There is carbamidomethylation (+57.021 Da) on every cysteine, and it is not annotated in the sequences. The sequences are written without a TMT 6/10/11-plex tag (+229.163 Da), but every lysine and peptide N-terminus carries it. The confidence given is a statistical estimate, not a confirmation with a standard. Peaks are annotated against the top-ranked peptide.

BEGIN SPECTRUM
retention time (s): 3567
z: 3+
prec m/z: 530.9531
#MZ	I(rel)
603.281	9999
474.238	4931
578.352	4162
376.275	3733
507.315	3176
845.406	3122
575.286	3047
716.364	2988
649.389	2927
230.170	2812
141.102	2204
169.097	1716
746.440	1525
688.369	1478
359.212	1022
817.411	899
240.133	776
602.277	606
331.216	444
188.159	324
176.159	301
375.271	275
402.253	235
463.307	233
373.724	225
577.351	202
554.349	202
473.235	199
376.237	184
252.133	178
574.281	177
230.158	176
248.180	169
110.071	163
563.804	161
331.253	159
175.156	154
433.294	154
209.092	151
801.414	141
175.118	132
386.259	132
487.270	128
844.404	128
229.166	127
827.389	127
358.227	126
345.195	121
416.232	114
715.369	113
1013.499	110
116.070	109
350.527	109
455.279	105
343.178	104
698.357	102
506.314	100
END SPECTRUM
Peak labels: 603.281 b(3), 474.238 b(2), 578.352 y(3), 376.275 y(1), 507.315 y(2), 845.406 b(5), 575.286 a(3), 716.364 b(4), 649.389 y(4), 230.170 intact tag, 141.102 internal PA-CO, 169.097 internal PA, 746.440 y(5), 688.369 a(4), 359.212 b(1), 817.411 a(5), 240.133 internal PAA, 331.216 a(1), 373.724 y(5)^2, 827.389 b(5)-H2O, 1013.499 b(7), 698.357 b(4)-H2O
First choice: EDEIEPAAMK, high
Modified residues: only the fixed ones
Chemical formula: C63[13C]8H117N13[15N]2O23S
Monoisotopic mass: 1589.8377 Da
Matched intensity: 89%
Backbone bonds with an ion: 9 of 9
Measured neutral mass: 1589.837 Da

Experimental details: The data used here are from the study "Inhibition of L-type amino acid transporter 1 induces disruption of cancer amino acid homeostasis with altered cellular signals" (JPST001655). Species sampled: Homo sapiens. Recorded for this sample: material: biliary tract cancer cells; strain: KKU-055; time: 30 min; extract: Fe(III)-IMAC phosphopeptide enrichment. The protein sample was treated with trypsin for digestion. The instrument in this experiment was Q Exactive.